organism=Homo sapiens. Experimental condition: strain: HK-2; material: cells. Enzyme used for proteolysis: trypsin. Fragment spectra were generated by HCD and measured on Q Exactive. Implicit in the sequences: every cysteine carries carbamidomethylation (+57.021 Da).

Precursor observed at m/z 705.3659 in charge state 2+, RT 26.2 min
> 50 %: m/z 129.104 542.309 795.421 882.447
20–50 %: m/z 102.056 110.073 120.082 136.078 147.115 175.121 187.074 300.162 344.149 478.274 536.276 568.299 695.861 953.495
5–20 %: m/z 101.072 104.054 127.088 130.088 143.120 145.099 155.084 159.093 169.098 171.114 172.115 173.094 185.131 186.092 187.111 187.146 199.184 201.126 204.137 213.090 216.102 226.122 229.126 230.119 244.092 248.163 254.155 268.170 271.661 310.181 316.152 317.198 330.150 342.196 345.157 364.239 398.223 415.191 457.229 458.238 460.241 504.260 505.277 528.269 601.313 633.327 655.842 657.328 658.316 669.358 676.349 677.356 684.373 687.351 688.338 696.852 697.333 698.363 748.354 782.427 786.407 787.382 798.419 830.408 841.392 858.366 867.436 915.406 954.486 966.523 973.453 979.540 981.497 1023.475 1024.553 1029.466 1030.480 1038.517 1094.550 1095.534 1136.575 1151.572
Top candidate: DDLLASPPPSGGGAR [99%]
Mods: none
Theoretical neutral mass: 1408.6947 Da
Share of listed intensity explained: 24%
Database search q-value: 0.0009
Peptide ends: one end was not made by the enzyme
Residues whose order the peaks leave open: D1-L3, S10-A14
Fragment ions: 795.421: y9; 882.447: y10; 953.495: y11; 344.149: b3; 175.121: y1; 696.852: precursor-NH3++; 698.363: y8; 504.260: y6; 528.269: b5; 457.229: b4; 316.152: a3; 229.126: y2-NH3; 601.313: y7